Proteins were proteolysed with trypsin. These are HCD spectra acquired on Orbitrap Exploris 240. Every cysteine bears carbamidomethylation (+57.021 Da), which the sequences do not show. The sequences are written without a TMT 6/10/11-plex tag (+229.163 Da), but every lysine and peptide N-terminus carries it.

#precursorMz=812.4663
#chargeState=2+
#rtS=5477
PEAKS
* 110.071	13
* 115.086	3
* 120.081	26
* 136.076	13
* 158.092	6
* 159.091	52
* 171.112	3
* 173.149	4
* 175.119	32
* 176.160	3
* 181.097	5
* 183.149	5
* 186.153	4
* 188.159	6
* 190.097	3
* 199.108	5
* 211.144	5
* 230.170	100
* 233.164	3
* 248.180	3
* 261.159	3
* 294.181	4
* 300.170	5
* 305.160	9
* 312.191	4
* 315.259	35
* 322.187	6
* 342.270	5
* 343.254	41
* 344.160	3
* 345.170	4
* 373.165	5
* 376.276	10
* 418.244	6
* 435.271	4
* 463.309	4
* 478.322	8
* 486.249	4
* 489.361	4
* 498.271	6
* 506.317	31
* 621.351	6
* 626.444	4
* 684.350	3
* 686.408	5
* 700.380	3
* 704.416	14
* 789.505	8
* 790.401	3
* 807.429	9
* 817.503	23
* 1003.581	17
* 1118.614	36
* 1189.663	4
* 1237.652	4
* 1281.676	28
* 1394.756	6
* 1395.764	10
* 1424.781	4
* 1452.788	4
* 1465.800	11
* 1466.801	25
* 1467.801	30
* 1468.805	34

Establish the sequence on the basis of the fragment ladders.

The precursor is at m/z 812.4663, its charge is 2+, and its neutral mass is 1622.918 Da.

Reading from the C-terminal end, the y series starts at water plus a proton (19.018):
y1 175.119: +156.101 = R
y2 322.187: +147.068 = F
y3 435.271: +113.084 = L/I
y4 621.351: +186.080 = W
y5 807.429: +186.078 = W
y ion 1118.614: +311.185 = an unread stretch
y ion 1281.676: +163.062 = Y
From: last y ion; to: whole peptide (MH+); difference: 342.25 = L/I with the terminal +229.16

b series, reading in from the N-terminus, initial value a proton (1.007):
b1 343.254: +342.247 = L/I with the terminal +229.16
b2 506.317: +163.063 = Y
b4 704.416: +198.099 = possibly P + T
b5 817.503: +113.087 = L/I
b6 1003.581: +186.078 = W
b7 1189.663: +186.082 = W
Difference between MH+ less water and the last b ion: 416.25 = an unread stretch

Combined: LY(198.099 Da)LWWLFR. These steps give only the mass of each gap. L is written for L/I.

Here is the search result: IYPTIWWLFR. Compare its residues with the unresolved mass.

198.099 Da is PT, whose residues add up to 198.100.
Calculated mass 1622.918 Da; observed 1622.918 Da.

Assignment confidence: 99%
Annotated peaks: 120.081 immonium F, 136.076 immonium Y, 158.092 y1-NH3, 159.091 immonium W, 171.112 internal PT-CO, 175.119 y1, 181.097 internal PT-H2O, 199.108 internal PT, 230.170 whole tag, 233.164 internal LF-CO, 261.159 internal LF, 294.181 internal PTI-H2O, 300.170 internal IW, 305.160 y2-NH3, 312.191 internal PTI, 315.259 a1, 322.187 y2, 343.254 b1, 345.170 internal WW-CO, 373.165 internal WW, 418.244 y3-NH3, 435.271 y3, 478.322 a2, 486.249 internal IWW, 498.271 internal PTIW, 506.317 b2, 621.351 y4, 684.350 internal PTIWW, 686.408 b4-H2O, 704.416 b4, 789.505 a5, 790.401 y5-NH3, 807.429 y5, 817.503 b5, 1003.581 b6, 1118.614 y8, 1189.663 b7, 1281.676 y9